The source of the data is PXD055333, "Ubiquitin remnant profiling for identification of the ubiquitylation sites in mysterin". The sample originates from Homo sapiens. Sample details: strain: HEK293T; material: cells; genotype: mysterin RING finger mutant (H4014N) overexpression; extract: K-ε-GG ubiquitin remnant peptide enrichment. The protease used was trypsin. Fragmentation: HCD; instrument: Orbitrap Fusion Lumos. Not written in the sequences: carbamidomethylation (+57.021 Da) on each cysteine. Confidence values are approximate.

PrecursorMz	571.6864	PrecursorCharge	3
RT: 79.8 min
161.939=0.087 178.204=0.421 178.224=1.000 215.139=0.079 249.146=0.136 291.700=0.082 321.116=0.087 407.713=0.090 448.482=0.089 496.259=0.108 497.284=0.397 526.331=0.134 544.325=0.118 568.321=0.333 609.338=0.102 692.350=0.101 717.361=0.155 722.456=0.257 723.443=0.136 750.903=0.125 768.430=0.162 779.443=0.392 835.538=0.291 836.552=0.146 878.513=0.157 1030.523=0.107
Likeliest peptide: LK(gg)GIPVLVGLLDHPK
Confidence in the match: probable, 90%
Modified residues: a diglycine remnant of ubiquitin on K2
Monoisotopic mass: 1712.0349 Da
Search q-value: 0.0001
Species: Homo sapiens
Stretches of unproven order: L1-I4, P5-V6, G9-L10, D12-K15
Annotated peaks: 779.44 y7, 835.54 b7, 722.46 b6, 878.51 y8, 526.33 b4, 496.26 y4, 609.34 y5